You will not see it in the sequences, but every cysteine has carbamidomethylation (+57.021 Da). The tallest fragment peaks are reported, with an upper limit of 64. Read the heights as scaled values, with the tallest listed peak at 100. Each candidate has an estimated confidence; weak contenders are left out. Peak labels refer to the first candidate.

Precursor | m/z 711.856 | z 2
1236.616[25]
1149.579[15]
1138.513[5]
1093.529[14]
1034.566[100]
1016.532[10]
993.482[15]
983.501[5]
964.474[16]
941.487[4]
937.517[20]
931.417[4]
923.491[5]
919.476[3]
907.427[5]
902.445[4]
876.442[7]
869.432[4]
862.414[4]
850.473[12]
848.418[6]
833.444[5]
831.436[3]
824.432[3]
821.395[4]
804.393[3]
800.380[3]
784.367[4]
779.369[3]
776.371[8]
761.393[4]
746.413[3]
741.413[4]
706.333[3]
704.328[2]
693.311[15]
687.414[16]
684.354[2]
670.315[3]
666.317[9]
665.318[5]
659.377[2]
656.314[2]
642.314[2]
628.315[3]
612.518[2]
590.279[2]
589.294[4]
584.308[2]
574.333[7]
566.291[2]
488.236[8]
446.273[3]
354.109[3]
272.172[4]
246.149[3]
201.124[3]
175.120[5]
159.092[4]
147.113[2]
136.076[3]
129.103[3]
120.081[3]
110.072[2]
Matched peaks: 1034.566 y9; 1236.616 y11; 937.517 y8; 687.414 y6; 1149.579 y10; 850.473 y7; 574.333 y5; 175.120 y1; 833.444 y7-NH3; 159.092 W immonium; 201.124 int. TV; 136.076 Y immonium; 446.273 y4; 566.291 y10-H2O++
ID: WSDPSYLQTVAR, 99%
Intensity explained: 48%
Cleavages seen: 9 of 11
From protein: Uncharacterized protein (BN1205_033860, B9QG77)

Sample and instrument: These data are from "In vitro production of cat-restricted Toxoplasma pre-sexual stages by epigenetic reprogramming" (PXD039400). Species listed for the study: Homo sapiens and Toxoplasma gondii RH. The sample: strain: RH AP2XII-1 mAID / AP2XI-2 mAID; material: infected human foreskin fibroblast cells; genotype: AP2XII-1 and AP2XI-2 conditional double knockdown (auxin-inducible degron); treatment: indole-3-acetic acid (AP2 depletion); time: 48 h; medium: DMEM with 10% fetal bovine serum. The digest was prepared with trypsin. Source instrument: Q Exactive HF.